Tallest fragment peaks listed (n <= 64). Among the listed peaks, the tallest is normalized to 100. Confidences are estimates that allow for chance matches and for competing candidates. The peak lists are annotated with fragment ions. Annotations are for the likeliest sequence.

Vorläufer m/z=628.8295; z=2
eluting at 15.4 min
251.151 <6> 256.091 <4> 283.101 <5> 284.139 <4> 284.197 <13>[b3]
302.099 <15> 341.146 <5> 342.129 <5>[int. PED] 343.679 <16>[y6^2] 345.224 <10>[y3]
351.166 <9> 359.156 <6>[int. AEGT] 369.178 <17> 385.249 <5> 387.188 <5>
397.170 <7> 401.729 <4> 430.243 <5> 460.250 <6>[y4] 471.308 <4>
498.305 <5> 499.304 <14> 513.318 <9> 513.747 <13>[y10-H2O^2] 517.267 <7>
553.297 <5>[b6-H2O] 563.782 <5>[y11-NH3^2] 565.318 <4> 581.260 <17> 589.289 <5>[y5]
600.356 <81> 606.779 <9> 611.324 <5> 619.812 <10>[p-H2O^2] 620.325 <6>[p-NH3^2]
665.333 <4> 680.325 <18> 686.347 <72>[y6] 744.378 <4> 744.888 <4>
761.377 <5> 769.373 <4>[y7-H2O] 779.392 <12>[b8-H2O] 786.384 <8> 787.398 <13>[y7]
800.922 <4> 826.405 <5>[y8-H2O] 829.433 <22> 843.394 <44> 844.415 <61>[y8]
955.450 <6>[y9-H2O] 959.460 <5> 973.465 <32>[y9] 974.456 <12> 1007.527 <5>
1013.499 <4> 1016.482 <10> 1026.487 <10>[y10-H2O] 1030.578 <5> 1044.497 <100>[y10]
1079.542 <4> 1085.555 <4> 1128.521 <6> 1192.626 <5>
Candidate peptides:
#1 LVAEGTPEDVAR | very strong
Modifications: none
Chemical formula: C53H89N15O20
Mass error: +2.9 ppm
Intensity explained: 50%
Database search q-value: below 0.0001
Protein: UvrABC system protein A (uvrA, Q1D9R5)
Location: 893-904
Taxon: Myxococcus xanthus
Measured neutral mass: 1255.644 Da
Residues whose order the peaks leave open: L1-V2, V10-R12

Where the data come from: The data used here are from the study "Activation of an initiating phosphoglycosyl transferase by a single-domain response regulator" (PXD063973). Sample species: Myxococcus xanthus DK 1622. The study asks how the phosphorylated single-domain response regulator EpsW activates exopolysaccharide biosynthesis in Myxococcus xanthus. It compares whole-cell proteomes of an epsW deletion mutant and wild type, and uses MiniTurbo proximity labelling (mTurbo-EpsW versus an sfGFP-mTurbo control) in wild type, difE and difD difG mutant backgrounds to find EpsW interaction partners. Sample conditions: strain: DK1622 background; material: cells. Protease for the digest: trypsin. The fragmentation method was HCD, and the measurements were made on Orbitrap Exploris 480.